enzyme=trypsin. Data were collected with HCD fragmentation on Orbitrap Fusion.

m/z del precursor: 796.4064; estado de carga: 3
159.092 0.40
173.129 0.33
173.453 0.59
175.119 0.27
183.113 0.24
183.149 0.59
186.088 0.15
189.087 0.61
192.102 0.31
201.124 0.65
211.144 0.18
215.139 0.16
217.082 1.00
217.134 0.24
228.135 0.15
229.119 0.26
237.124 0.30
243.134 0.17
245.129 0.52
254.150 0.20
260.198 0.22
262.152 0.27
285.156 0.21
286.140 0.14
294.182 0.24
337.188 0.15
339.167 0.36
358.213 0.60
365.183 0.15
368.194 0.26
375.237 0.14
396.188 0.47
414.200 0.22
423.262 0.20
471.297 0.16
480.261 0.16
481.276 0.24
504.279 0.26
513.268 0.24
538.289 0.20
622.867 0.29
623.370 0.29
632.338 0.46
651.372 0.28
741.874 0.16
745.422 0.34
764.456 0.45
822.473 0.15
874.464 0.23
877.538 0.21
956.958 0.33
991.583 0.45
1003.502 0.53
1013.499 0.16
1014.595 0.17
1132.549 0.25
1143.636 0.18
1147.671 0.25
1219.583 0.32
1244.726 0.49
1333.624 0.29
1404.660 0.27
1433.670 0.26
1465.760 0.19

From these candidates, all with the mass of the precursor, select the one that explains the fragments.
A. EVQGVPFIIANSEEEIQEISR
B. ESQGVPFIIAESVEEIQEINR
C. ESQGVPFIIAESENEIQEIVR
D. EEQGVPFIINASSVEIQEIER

Answer: A
Matched b and y ions by option: 15 for A, 2 for B, 2 for C and 2 for D.

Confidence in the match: 99%
Annotated peaks:
y1+: 175.119
a2+: 201.124
b2+: 229.119
int GVP: 254.150
y2+: 262.152
int VQG: 285.156
b3-H2O+: 339.167
y3-NH3+: 358.213
y3+: 375.237
b4-H2O+: 396.188
b4+: 414.200
int PFII: 471.297
y4+: 504.279
b5+: 513.268
y5+: 632.338
y6+: 745.422
y7+: 874.464
y8+: 1003.502
y9+: 1132.549
y10+: 1219.583
y11+: 1333.624
y12+: 1404.660
Looks chimeric with: SEEPGVNIILDYLK (2+), giving b2+ 217.082, y2+ 260.198, y3+ 423.262, y4+ 538.289, y5+ 651.372, y6+ 764.456, y7+ 877.538, y8+ 991.583, y10+ 1147.671, y11+ 1244.726